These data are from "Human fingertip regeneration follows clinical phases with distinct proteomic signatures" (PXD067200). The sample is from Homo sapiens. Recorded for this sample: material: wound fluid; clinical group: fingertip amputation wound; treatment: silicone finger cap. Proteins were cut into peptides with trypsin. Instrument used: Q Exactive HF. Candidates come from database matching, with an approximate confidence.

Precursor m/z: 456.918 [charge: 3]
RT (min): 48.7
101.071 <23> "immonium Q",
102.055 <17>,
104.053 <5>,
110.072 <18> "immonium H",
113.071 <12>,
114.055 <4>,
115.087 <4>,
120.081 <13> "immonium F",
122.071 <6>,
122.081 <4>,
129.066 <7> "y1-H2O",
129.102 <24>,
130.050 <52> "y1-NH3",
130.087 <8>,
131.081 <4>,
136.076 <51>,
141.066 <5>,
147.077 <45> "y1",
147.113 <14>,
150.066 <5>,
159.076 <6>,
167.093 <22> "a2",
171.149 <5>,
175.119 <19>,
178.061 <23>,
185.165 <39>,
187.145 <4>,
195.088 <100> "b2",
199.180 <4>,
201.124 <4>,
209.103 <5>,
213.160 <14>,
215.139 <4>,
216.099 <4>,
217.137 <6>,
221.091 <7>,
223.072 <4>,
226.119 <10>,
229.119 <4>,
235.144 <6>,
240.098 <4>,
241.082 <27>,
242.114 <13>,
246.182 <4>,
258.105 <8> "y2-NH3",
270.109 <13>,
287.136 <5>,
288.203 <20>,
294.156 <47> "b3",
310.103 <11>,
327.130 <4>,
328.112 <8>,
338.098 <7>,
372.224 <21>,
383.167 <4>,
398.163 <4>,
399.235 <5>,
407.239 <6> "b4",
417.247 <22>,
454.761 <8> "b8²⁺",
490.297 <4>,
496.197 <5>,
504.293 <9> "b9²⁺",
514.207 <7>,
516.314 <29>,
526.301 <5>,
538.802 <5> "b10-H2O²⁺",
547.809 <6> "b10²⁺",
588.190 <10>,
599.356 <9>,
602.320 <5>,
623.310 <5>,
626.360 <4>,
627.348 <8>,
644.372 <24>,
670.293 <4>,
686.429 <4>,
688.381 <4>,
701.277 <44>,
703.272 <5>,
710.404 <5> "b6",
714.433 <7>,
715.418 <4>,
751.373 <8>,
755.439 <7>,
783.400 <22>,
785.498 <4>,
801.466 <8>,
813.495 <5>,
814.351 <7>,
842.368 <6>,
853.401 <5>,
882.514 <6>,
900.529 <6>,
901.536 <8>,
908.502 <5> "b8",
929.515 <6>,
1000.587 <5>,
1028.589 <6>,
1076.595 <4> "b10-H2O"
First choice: GHVLFRPTVSQQ
Confidence: 0.99
PTMs: none | Molecular formula: C61H97N19O17 | Intensity explained: 32% | Backbone bonds with an ion: 8 of 11 | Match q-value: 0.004 | Protein: Inter-alpha-trypsin inhibitor heavy chain H1 (ITIH1, P19827) | Protein's organism: Homo sapiens | Cleavage: one end was not made by the enzyme | Residues the ladder does not order: G1-H2, F5-R6, P7-T8